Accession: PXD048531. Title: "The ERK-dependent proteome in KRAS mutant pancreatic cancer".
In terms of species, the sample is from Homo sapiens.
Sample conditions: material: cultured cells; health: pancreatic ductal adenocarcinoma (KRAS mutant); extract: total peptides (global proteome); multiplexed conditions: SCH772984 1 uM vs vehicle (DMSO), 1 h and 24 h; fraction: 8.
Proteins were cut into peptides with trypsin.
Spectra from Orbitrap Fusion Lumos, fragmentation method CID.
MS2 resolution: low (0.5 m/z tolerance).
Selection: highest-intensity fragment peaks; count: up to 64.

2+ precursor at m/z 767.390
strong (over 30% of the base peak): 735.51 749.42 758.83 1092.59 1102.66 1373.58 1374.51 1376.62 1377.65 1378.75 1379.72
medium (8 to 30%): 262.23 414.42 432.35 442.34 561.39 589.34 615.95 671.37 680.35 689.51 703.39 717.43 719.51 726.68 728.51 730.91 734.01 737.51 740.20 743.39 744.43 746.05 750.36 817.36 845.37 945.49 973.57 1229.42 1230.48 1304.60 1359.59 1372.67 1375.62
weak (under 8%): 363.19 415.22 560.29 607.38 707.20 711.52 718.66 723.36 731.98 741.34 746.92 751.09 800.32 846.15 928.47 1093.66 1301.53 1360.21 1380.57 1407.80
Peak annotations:
* 432.35 = y3
* 817.36 = y6
* 945.49 = y7
* 1092.59 = y8
* 442.34 = b1
* 589.34 = b2
* 717.43 = b3
* 845.37 = b4
* 973.57 = b5
* 1102.66 = b6
* 615.95 = b7^2
* 1359.59 = b8
* 680.35 = b8^2
* 671.37 = y5-H2O
* 800.32 = y6-NH3
* 928.47 = y7-NH3
* 414.42 = a1
* 561.39 = a2 or y4
* 689.51 = a3 or y5
* 758.83 = precursor-H2O^2
* 1093.66 = y8 isotope
Match: [+304.2071]-HFQQQEQER (secure)
Modified residues: a TMTpro tag on the N-terminus
Molecular formula: C59[13C]7H101N19[15N]2O21
Calculated mass: 1532.7656 Da
Intensity explained: 41%
Bonds covered: 8 of 8
Protein match: MAP7 domain-containing protein 1 (MAP7D1, Q3KQU3)
Taxon: Homo sapiens
Neutral mass: 1532.765 Da